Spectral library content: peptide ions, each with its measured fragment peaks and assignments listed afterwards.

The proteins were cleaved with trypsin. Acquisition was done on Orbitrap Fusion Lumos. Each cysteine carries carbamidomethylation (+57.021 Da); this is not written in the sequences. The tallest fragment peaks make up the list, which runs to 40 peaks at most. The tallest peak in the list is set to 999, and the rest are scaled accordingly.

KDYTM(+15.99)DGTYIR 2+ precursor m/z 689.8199
1186.532 / 999 y10-CH4SO
609.332 / 812 y5
1071.503 / 738 y9-CH4SO
1333.627 / 535
1314.630 / 506
908.445 / 503 y8-CH4SO
807.395 / 501 y7-CH4SO
129.102 / 484
175.119 / 477 y1
244.165 / 372
204.086 / 336
724.361 / 336 y6
272.171 / 295
1250.529 / 244 y10
671.375 / 236
781.378 / 224
147.112 / 223
1023.452 / 204
138.055 / 203
226.119 / 162 b2-H2O
972.443 / 159 y8
334.106 / 157
244.129 / 156 b2
871.397 / 131 y7
1135.500 / 130 y9
260.196 / 129
315.168 / 125
215.139 / 115
136.076 / 109 Imm-Y
647.287 / 109
168.065 / 107
680.824 / 97
821.478 / 95
227.102 / 94 b2-NH3
663.465 / 93
667.819 / 90
874.392 / 86
614.290 / 85
1053.514 / 83
648.817 / 80
Conf.: firm